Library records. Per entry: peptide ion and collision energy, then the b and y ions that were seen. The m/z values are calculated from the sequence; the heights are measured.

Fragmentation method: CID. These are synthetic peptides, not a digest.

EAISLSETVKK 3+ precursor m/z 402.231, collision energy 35
691.398|10 <y6+>; 604.366|10 <y5+>; 538.322|30 <y10++>; 529.790|10 <b10++>; 502.803|110 <y9++>
446.261|999 <y8++>; 402.745|10 <y7++>; 346.203|480 <y6++>; 302.687|20 <y5++>; 147.113|10 <y1+>

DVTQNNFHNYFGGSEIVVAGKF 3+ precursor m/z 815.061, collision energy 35
1380.597|35 <b11+>; 1233.528|70 <b10+>; 1210.647|70 <y12+>; 1139.548|999 <b21++>; 1115.040|210 <y20++>
1075.500|386 <b20++>; 1064.516|193 <y19++>; 1063.578|193 <y11+>; 1046.990|666 <b19++>; 1011.471|508 <b18++>
1006.557|70 <y10+>; 1000.487|105 <y18++>; 961.937|386 <b17++>; 949.535|35 <y9+>; 943.465|35 <y17++>
912.403|193 <b16++>; 886.444|35 <y16++>; 862.503|53 <y8+>; 855.861|123 <b15++>; 791.339|70 <b14++>
747.823|70 <b13++>; 744.380|105 <y14++>; 733.461|140 <y7+>; 719.313|70 <b12++>; 690.802|158 <b11++>
687.359|18 <y13++>; 672.295|18 <b6+>; 620.377|140 <y6+>; 617.268|140 <b10++>; 605.827|35 <y12++>
558.252|18 <b5+>; 521.308|158 <y5+>; 422.240|228 <y4+>; 351.203|88 <y3+>; 294.181|35 <y2+>

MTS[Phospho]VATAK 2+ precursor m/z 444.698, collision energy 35
757.349|779 <y7+>; 742.284|30 <b7+>; 656.302|999 <y6+>; 570.199|70 <b5+>; 499.162|20 <b4+>
489.303|260 <y5+>; 400.094|140 <b3+>; 390.235|500 <y4+>; 379.178|210 <y7++>; 319.198|240 <y3+>
233.095|500 <b2+>; 218.150|80 <y2+>; 195.621|10 <y4++>; 147.113|50 <y1+>

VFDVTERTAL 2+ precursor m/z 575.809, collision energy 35
1051.542|20 <y9+>; 1019.516|170 <b9+>; 948.479|140 <b8+>; 904.473|589 <y8+>; 847.431|110 <b7+>
789.446|160 <y7+>; 691.330|150 <b6+>; 690.378|589 <y6+>; 589.330|210 <y5+>; 562.287|70 <b5+>
526.275|70 <y9++>; 510.261|999 <b9++>; 474.743|90 <b8++>; 461.239|230 <b4+>; 460.288|220 <y4+>
452.740|10 <y8++>; 424.219|40 <b7++>; 362.171|280 <b3+>; 304.187|30 <y3+>; 247.144|180 <b2+>
203.139|40 <y2+>

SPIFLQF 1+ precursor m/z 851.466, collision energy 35
764.434|20 <y6+>; 686.387|999 <b6+>; 667.381|40 <y5+>; 558.329|809 <b5+>; 554.297|100 <y4+>
445.245|310 <b4+>; 407.229|30 <y3+>; 298.176|120 <b3+>; 294.145|40 <y2+>

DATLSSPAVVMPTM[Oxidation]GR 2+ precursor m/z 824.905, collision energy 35
1474.692|57 <b15+>; 1417.670|14 <b14+>; 1270.635|14 <b13+>; 1248.608|128 <y12+>; 1169.587|29 <b12+>
1161.575|243 <y11+>; 1074.543|671 <y10+>; 1072.534|243 <b11+>; 977.491|171 <y9+>; 941.494|300 <b10+>
906.454|128 <y8+>; 842.425|128 <b9+>; 807.385|999 <y7+>; 767.392|928 <y15++>; 743.357|100 <b8+>
731.873|128 <y14++>; 708.317|671 <y6+>; 681.349|128 <y13++>; 672.320|86 <b7+>; 624.807|71 <y12++>
581.291|43 <y11++>; 577.276|642 <y5+>; 575.267|86 <b6+>; 537.775|43 <y10++>; 489.249|29 <y9++>
488.235|29 <b5+>; 480.223|14 <y4+>; 453.730|29 <y8++>; 401.203|29 <b4+>; 288.119|43 <b3+>

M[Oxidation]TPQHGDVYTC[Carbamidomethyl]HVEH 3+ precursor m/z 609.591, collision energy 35
1045.441|20 <b9+>; 945.388|70 <y7+>; 882.377|70 <b8+>; 840.365|30 <y14++>; 836.348|270 <b14++>
789.841|999 <y13++>; 783.309|190 <b7+>; 782.325|120 <y6+>; 771.827|50 <b13++>; 741.315|20 <y12++>
722.293|50 <b12++>; 681.277|90 <y5+>; 677.286|130 <y11++>; 668.282|20 <b6+>; 580.245|50 <y9++>
573.748|250 <b10++>; 522.732|410 <y8++>; 521.247|110 <y4+>; 474.202|40 <b4+>; 473.198|110 <y7++>
441.692|20 <b8++>; 392.158|10 <b7++>; 391.666|50 <y6++>; 384.188|30 <y3+>; 285.119|30 <y2+>
249.090|70 <b2+>

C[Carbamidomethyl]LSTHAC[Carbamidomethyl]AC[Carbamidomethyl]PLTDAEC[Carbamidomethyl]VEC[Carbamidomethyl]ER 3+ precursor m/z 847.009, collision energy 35
1687.687|32 <b15+>; 1558.645|32 <b14+>; 1478.625|145 <y12+>; 1381.572|32 <y11+>; 1372.581|64 <b12+>
1271.533|193 <b11+>; 1268.488|370 <y10+>; 1189.995|32 <y20++>; 1182.955|145 <b20++>; 1167.441|548 <y9+>
1158.449|48 <b10+>; 1133.453|161 <y19++>; 1118.433|338 <b19++>; 1061.396|774 <b9+>; 1052.414|274 <y8+>
1039.413|81 <y17++>; 1038.418|854 <b18++>; 981.376|564 <y7+>; 973.897|419 <b17++>; 970.884|48 <y16++>
935.365|64 <y15++>; 924.363|258 <b16++>; 901.365|258 <b8+>; 855.350|32 <y14++>; 852.334|451 <y6+>
830.328|370 <b7+>; 819.831|532 <y13++>; 779.826|935 <b14++>; 744.307|387 <b13++>; 739.816|999 <y12++>
692.303|322 <y5+>; 691.290|64 <y11++>; 686.794|516 <b12++>; 670.298|48 <b6+>; 636.270|354 <b11++>
634.748|226 <y10++>; 599.261|32 <b5+>; 593.235|660 <y4+>; 584.224|97 <y9++>; 579.728|81 <b10++>
531.202|97 <b9++>; 526.710|32 <y8++>; 491.192|64 <y7++>; 464.192|419 <y3+>; 462.202|81 <b4+>
451.186|16 <b8++>; 426.671|64 <y6++>; 415.668|64 <b7++>; 361.154|48 <b3+>; 346.655|16 <y5++>
335.652|32 <b6++>; 304.162|48 <y2+>; 300.134|177 <b5++>; 297.121|16 <y4++>; 274.122|32 <b2+>

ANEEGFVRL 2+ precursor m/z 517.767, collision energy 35
903.432|100 <b8+>; 849.446|490 <y7+>; 747.331|120 <b7+>; 720.404|539 <y6+>; 648.262|100 <b6+>
591.361|999 <y5+>; 534.340|220 <y4+>; 501.194|70 <b5+>; 482.248|160 <y8++>; 452.220|729 <b8++>
444.173|490 <b4+>; 425.227|120 <y7++>; 387.271|500 <y3+>; 360.706|20 <y6++>; 315.130|200 <b3+>
288.203|659 <y2+>; 186.087|220 <b2+>

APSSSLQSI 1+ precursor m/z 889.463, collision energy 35
818.425|150 <y8+>; 758.368|629 <b8+>; 721.373|60 <y7+>; 671.336|999 <b7+>; 634.341|70 <y6+>
547.309|50 <y5+>; 543.277|390 <b6+>; 460.277|40 <y4+>; 430.193|70 <b5+>; 347.193|50 <y3+>
343.161|30 <b4+>